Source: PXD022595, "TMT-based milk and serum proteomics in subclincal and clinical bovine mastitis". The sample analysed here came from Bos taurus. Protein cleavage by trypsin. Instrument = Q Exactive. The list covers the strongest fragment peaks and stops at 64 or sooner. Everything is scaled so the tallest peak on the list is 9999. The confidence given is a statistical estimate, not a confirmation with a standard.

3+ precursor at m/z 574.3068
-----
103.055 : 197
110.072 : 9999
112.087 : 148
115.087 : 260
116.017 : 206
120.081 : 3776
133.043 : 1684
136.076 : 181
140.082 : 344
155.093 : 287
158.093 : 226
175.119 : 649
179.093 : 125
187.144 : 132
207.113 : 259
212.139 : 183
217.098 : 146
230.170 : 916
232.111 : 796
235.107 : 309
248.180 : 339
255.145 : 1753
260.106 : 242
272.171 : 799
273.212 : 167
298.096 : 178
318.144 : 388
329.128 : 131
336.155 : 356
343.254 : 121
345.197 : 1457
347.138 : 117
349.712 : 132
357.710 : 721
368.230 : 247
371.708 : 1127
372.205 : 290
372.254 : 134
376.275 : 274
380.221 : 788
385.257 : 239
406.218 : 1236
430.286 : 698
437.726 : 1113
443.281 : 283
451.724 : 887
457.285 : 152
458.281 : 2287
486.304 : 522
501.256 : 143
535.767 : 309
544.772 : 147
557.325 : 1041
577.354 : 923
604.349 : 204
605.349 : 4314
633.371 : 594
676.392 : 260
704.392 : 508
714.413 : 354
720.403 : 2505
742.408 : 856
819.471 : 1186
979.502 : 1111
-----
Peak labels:
ion	m/z
imm(H)	110.072
imm(R-NH3)	112.087
imm(F)	120.081
imm(C(cam))	133.043
y1-NH3	158.093
y1	175.119
internal SF-CO	207.113
internal SF-H2O	217.098
tag ion	230.170
internal C(+57.02)V-CO	232.111
internal SF	235.107
y2-NH3	255.145
internal C(+57.02)V	260.106
y2	272.171
internal HC(+57.02)	298.096
internal SFT-H2O	318.144
internal C(+57.02)VS-H2O	329.128
internal SFT	336.155
b1	345.197
internal C(+57.02)VS	347.138
y3-NH3	368.230
b4^2+	371.708
y3	385.257
a2	430.286
b5^2+	451.724
b2	458.281
y4	486.304
b6^2+	501.256
b7-H2O^2+	535.767
b7^2+	544.772
a3	577.354
b3	605.349
y5	633.371
a4	714.413
y6	720.403
b4	742.408
y7	819.471
y8	979.502
Candidates, best first:
  (+229.16)-DLFHC(+57.02)VSFTLPR - 99%
Mods: a TMT 6/10/11-plex tag on the N-terminus and carbamidomethylation on C5
Monoisotopic mass: 1719.8970 Da
Mass error: +0.9 ppm
Bond coverage: 11 of 11
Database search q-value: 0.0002
Source protein: Alpha-2-macroglobulin (A2M, Q7SIH1)
Residues: 82-93
Precursor neutral mass: 1719.899 Da
Order not fixed by the main ion series: none